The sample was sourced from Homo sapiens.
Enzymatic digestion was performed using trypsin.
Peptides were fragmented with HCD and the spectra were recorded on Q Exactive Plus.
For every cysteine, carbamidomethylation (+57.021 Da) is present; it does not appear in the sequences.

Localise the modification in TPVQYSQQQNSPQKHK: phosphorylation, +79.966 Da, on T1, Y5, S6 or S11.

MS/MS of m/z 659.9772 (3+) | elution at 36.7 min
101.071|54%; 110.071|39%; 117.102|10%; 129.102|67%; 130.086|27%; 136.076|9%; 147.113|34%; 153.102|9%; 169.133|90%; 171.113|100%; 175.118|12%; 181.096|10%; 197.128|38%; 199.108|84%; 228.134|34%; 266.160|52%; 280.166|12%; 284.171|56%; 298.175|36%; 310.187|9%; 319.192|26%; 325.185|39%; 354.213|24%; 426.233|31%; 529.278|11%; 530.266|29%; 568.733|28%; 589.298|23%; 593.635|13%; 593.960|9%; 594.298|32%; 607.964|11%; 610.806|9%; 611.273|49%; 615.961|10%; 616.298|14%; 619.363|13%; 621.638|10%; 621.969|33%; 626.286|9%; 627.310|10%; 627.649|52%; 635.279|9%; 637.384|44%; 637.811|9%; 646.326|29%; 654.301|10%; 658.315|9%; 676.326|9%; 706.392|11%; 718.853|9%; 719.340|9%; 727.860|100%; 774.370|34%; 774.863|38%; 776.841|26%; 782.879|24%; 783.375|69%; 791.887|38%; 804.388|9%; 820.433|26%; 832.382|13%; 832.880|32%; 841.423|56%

The peptide is TPVQYSQQQNS[+79.9663]PQKHK, with the modification on S11. Compatible with b6 at 676.326 and b7 at 804.388: S11. Not compatible: S6. Checked against b5 at 589.298, b6 at 676.326 and b7 at 804.388: S11 fits, no fit for Y5. The ions b2 at 199.108, b3 at 298.175 and b4 at 426.233 fit S11 and not T1.

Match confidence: 0.99
Fragment annotation:
y1 147.11
y2 284.17
y5 637.38
y5(2+) 319.19
y12(2+) 776.84
b2 199.11
b3 298.18
b4 426.23
b5 589.30
b6 676.33
b7 804.39
y1-H2O 129.10
y1-NH3 130.09
y2-H2O 266.16
y6-H3PO4 706.39
y7-H3PO4 820.43
y11-H3PO4(2+) 646.33
y12-H3PO4(2+) 727.86
y13-H3PO4(2+) 791.89
y14-H3PO4(2+) 841.42
b2-H2O 181.10
b3-H2O 280.17
b6-H2O 658.32
a2 171.11
precursor-H3PO4(3+) 627.31
precursor-NH3(3+) 654.30
internal PV-CO 169.13
internal PV 197.13
internal VQ 228.13
internal PVQ 325.19
internal PQK 354.21
imm Q 101.07
imm H 110.07
imm Y 136.08